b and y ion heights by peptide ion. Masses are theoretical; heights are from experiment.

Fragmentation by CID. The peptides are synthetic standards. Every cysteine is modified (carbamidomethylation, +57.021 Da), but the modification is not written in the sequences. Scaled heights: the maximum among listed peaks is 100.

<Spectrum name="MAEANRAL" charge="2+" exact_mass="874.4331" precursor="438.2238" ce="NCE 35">
<mz_array>132.10 203.08 203.14 237.15 332.13 337.16 337.19 359.24 372.68 372.70 403.16 473.28 517.21 544.32 673.31 673.36 744.35 744.40</mz_array>
<intensity_array>2 45 45 1 22 12 12 8 29 29 11 26 2 49 100 100 38 38</intensity_array>
<ann>"y1" "b2" "y2" "y4++" "b3" "b6++" "y6++" "y3" "b7++" "y7++" "b4" "y4" "b5" "y5" "b6" "y6" "b7" "y7"</ann>
</Spectrum>

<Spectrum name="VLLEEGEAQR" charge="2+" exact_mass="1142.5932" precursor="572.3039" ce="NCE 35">
<mz_array>175.12 213.16 303.18 326.24 345.16 374.21 409.69 455.29 466.23 503.26 522.77 560.28 584.33 641.35 689.32 770.39 818.36 841.43 931.45 969.49 1044.53</mz_array>
<intensity_array>4 34 9 17 1 21 1 23 70 12 11 65 12 7 61 12 70 7 100 12 2</intensity_array>
<ann>"y1" "b2" "y2" "b3" "y6++" "y3" "y7++" "b4" "y8++" "y4" "y9++" "y5" "b5" "b6" "y6" "b7" "y7" "b8" "y8" "b9" "y9"</ann>
</Spectrum>

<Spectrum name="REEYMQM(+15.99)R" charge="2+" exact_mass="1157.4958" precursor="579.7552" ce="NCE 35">
<mz_array>175.12 286.15 322.15 355.15 415.19 419.18 437.18 450.21 501.70 581.25 709.30 744.32 837.36 873.36 984.39 1002.40</mz_array>
<intensity_array>26 25 8 6 100 11 21 35 61 2 28 59 53 21 74 54</intensity_array>
<ann>"y1" "b2" "y2" "b5++" "b3" "b6++" "y6++" "y3" "y7++" "y4" "b5" "y5" "b6" "y6" "b7" "y7"</ann>
</Spectrum>

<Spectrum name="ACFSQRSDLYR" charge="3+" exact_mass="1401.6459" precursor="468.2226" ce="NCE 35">
<mz_array>175.12 226.14 232.08 327.17 338.18 375.67 379.14 405.22 419.19 451.27 469.25 476.70 512.76 533.24 566.29 586.30 594.23 614.77 653.33 666.31 750.34 837.37 1065.48</mz_array>
<intensity_array>1 1 11 1 1 1 2 2 1 3 1 1 17 1 1 100 1 1 1 4 1 1 1</intensity_array>
<ann>"y1" "y3++" "b2" "y5++" "y2" "b6++" "b3" "y6++" "b7++" "y3" "y7++" "b8++" "y8++" "b9++" "y4" "y9++" "b5" "b10++" "y5" "y10++" "b6" "b7" "b9"</ann>
</Spectrum>

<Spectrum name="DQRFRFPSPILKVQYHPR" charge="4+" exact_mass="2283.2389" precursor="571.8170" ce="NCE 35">
<mz_array>175.12 191.44 205.12 234.12 235.13 244.09 267.15 272.17 274.13 284.15 286.65 316.50 345.51 350.68 352.19 385.23 400.19 400.21 409.23 415.56 417.58 425.72 453.25 464.26 474.25 495.95 517.76 520.80 528.97 547.26 566.29 572.29 577.35 622.83 625.87 626.01 629.02 669.39 671.70 679.37 681.06 700.35 703.36 717.91 723.74 743.42 791.45 792.95 799.42 850.43 856.98 869.50 927.52 938.52 947.48 1021.08 1034.52 1040.60 1055.57 1131.57 1153.68 1244.65 1250.74 1337.77 1357.74 1434.82</mz_array>
<intensity_array>7 1 1 1 2 2 1 28 1 3 3 1 1 4 12 1 36 36 23 1 7 4 2 9 2 4 11 9 24 6 1 1 3 45 12 12 18 9 15 98 7 67 6 13 2 100 5 13 47 1 4 1 5 2 1 1 1 2 1 1 1 1 1 1 1 1</intensity_array>
<ann>"y1" "y4+++" "y3++" "y5+++" "b5+++" "b2" "y6+++" "y2" "b4++" "b6+++" "y4++" "b7+++" "b8+++" "y5++" "b5++" "y9+++" "b3" "y6++" "y3" "b10+++" "y10+++" "b6++" "b11+++" "y7++" "b7++" "b12+++" "b8++" "y8++" "b13+++" "b4" "b9++" "y4" "y9++" "b10++" "y10++" "b15+++" "y15+++" "y11++" "b16+++" "b11++" "y16+++" "y5" "b5" "y12++" "y17+++" "b12++" "y13++" "b13++" "y6" "b6" "b14++" "y14++" "y7" "b15++" "b7" "y16++" "b8" "y8" "b17++" "b9" "y9" "b10" "y10" "y11" "b11" "y12"</ann>
</Spectrum>

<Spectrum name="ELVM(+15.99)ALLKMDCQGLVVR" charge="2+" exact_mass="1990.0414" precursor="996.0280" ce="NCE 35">
<mz_array>342.20 373.26 486.34 489.24 523.29 539.26 543.36 560.27 603.31 659.85 671.42 673.36 716.39 724.85 751.91 753.36 786.44 825.43 831.45 859.44 874.96 908.97 914.54 931.51 946.48 1045.58 1077.52 1160.61 1205.61 1318.70 1320.64 1431.78 1448.69 1502.82 1505.72 1618.80 1649.85 1717.87 1748.92 1816.94</mz_array>
<intensity_array>1 6 3 2 1 2 14 6 1 4 6 13 3 2 6 1 14 13 63 5 14 2 3 18 50 11 100 25 80 47 4 18 2 10 2 3 3 2 1 5</intensity_array>
<ann>"b3" "y3" "y4" "b4" "b9++" "y9++" "y5" "b5" "y10++" "y11++" "y6" "b6" "y12++" "b12++" "y13++" "b13++" "b7" "y14++" "y7" "b15++" "y15++" "b16++" "b8" "y16++" "y8" "b9" "y9" "b10" "y10" "y11" "b11" "y12" "b12" "y13" "b13" "b14" "y14" "b15" "y15" "b16"</ann>
</Spectrum>